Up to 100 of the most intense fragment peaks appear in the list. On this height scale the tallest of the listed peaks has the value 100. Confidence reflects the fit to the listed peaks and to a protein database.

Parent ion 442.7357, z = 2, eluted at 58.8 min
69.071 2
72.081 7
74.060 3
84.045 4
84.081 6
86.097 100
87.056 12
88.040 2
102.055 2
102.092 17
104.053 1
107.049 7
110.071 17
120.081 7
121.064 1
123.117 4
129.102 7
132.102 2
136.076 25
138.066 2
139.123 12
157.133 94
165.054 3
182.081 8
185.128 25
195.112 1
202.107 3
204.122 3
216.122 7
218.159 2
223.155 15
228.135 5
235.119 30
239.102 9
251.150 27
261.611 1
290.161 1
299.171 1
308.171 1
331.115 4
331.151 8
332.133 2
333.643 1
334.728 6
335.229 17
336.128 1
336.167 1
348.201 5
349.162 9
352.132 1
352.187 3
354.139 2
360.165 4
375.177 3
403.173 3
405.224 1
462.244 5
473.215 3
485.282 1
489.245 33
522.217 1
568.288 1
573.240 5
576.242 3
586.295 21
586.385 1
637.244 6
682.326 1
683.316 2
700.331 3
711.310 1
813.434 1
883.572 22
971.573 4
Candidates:
  ALNPHIGY - 99%
PTMs: none
Theoretical neutral mass: 883.4552 Da
Precursor mass error: +1.9 ppm
Matched intensity: 67%
Bond coverage: 6 of 7
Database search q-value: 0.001
Source protein: Fumarate hydratase, mitochondrial (FH, P07954)
Location: 458-465
Taxon: Homo sapiens
Order not shown by the fragments: A1-L2
Peak labels:
- y1, 182.081
- y2, 239.102
- y3, 352.187
- y4, 489.245
- y5, 586.295
- b2, 185.128
- b3, 299.171
- y6-NH3, 683.316
- a2, 157.133
- internal-HI-CO, 223.155
- internal-LN, 228.135
- internal-PH, 235.119
- internal-HI, 251.150
- internal-HIG, 308.171
- internal-PHI, 348.201
- internal-NPH, 349.162
- internal-PHIG, 405.224
- internal-LNPH, 462.244
- L/I immonium, 86.097
- N immonium, 87.056
- H immonium, 110.071
- Y immonium, 136.076

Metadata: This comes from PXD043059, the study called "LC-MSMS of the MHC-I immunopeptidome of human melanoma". The sample was taken from Homo sapiens. Conditions of this sample: extract: MHC class I immunoprecipitated peptides. Note that the peptides were measured with no protease digestion. The experiment used orbitrap as its mass spectrometer.